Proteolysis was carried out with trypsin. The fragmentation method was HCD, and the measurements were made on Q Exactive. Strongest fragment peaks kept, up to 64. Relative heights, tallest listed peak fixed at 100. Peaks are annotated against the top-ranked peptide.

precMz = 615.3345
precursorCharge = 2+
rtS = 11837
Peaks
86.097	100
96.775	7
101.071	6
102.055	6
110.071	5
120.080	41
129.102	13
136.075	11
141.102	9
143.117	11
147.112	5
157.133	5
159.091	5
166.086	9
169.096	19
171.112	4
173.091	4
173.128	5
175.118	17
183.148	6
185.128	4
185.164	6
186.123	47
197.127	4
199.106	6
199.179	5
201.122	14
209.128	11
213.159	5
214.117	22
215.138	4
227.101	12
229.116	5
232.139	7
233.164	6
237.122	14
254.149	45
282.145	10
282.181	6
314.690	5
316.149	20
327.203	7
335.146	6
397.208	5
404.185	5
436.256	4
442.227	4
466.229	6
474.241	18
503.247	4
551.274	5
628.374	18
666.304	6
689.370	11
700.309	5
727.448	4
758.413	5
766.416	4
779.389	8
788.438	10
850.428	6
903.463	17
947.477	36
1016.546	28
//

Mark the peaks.
175.118 = y1 +R, 689.370 = y5, 788.438 = y6 +V, 903.463 = y7 +D, 1016.546 = y8 +L, 214.117 = b2 +NV, 327.203 = b3 +L, 442.227 = b4 +D, 186.123 = a2, 86.097 = immonium L/I, 101.071 = immonium Q, 159.091 = immonium W

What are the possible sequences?
NVLDVSQLWR, very high